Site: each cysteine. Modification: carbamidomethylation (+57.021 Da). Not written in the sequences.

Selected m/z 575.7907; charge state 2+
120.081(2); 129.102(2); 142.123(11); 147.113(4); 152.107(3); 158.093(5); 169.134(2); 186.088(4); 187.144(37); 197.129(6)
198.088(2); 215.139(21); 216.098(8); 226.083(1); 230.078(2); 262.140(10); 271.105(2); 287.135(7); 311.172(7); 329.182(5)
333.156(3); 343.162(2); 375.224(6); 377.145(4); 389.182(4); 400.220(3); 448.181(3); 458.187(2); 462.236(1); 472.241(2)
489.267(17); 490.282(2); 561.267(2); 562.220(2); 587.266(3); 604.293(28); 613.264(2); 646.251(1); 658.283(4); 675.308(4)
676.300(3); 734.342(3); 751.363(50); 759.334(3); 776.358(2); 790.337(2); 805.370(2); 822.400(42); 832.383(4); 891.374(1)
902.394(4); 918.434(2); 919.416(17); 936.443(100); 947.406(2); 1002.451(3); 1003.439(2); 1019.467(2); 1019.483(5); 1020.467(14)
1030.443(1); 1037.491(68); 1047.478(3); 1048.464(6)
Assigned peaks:
- y_1+ +K, 147.113
- y_2+ +D, 262.140
- y_3+ +L, 375.224
- y_4+ +N, 489.267
- y_5+ +D, 604.293
- y_6+ +F, 751.363
- y_7+ +A, 822.400
- y_8+ +N, 936.443
- y_9+ +T, 1037.491
- b_2+ +IT, 215.139
- b_3+ +N, 329.182
- b_4+ +A, 400.220
- b_7+ +FDN, 776.358
- y_1-H2O+, 129.102
- y_4-NH3+, 472.241
- y_5-NH3+, 587.266
- y_6-NH3+, 734.342
- y_7-NH3+, 805.370
- y_8-H2O+, 918.434
- y_8-NH3+, 919.416
- y_9-H2O+, 1019.483
- y_9-NH3+, 1020.467
- b_2-H2O+, 197.129
- b_3-H2O+, 311.172
- b_7-NH3+, 759.334
- a_2+, 187.144
- internal-NA-CO, 158.093
- internal-NA, 186.088
- internal-TN-H2O, 198.088
- internal-TN, 216.098
- internal-DN, 230.078
- internal-TNA, 287.135
- internal-NAF, 333.156
- internal-DNL, 343.162
- internal-FDN, 377.145
- internal-NAFD, 448.181
- internal-DNLD, 458.187
- imm. F, 120.081
Hits:
1) ITNAFDNLDK, very strong, 99%
Modifications: none
Molecular formula: C50H79N13O18
Theoretical neutral mass: 1149.5666 Da
Error: +0.2 ppm
Matched intensity: 87%
From protein: Uncharacterized protein LOC113495271 (LOC113495271, A0A7E5VN28)
Measured neutral mass: 1149.567 Da
Order not fixed by the main ion series: none

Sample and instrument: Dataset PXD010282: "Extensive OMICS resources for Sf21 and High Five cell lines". The study covers Spodoptera frugiperda and Trichoplusia ni. Sample conditions: strain: High Five; material: cells; extract: tryptic peptides, high pH reversed-phase prefractionated; method: MaxQuant Andromeda peak list, HCD FTMS. Digestion of the proteins employed trypsin. Multiply charged fragments may be listed at their singly charged m/z, since the data were charge-deconvoluted.